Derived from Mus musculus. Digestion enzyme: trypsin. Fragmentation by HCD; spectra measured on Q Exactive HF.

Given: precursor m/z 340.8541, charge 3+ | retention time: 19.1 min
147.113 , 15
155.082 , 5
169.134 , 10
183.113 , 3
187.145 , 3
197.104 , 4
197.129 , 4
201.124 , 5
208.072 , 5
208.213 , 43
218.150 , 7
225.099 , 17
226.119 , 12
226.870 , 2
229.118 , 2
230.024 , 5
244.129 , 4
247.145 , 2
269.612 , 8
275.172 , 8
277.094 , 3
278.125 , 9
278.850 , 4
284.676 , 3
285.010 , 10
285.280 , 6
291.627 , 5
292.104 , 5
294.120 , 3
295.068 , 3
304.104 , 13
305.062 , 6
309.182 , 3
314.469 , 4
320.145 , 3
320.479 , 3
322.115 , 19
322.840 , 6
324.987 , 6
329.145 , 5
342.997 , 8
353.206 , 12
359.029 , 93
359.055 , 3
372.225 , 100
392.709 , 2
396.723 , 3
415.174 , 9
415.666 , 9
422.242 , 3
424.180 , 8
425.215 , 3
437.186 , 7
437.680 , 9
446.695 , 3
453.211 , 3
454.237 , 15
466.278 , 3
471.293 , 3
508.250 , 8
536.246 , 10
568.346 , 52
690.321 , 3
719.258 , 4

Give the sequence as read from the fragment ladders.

Precursor neutral mass is 1019.540 Da (m/z 340.8541, charge state 3+).

Starting from water plus a proton (19.018), the y series reads from the C-terminus:
y1 147.113: +128.095 = K
y2 218.150: +71.037 = A
y3 275.172: +57.022 = G
y4 372.225: +97.053 = P
y5 471.293: +99.068 = V
y6 568.346: +97.053 = P
Last y -> MH+ (whole peptide): 452.20 = a gap of unknown composition

b series, read from the N-terminus, beginning at a proton (1.007):
b2 229.118: +228.111 = a gap, perhaps D + L/I, or E + V, or M + P
b4 453.211: +224.093 = a gap, perhaps H + S

From these steps alone: <228.111><224.093>PVPGAK.

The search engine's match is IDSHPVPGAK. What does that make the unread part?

228.111 Da is ID, whose residues add up to 228.111.
224.093 Da is SH, whose residues add up to 224.091.
Peptide mass: 1019.540 Da (calculated).

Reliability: firm, 99%
Identified fragments: y1 147.11; a2 201.12; y2 218.15; PGA internal 226.12; b2 229.12; y3 275.17; y6++ 284.68; y7++ 353.21; y4 372.23; y8++ 396.72; PVPGA internal 422.24; a4 425.22; b4 453.21; y9++ 454.24; y5 471.29; y6 568.35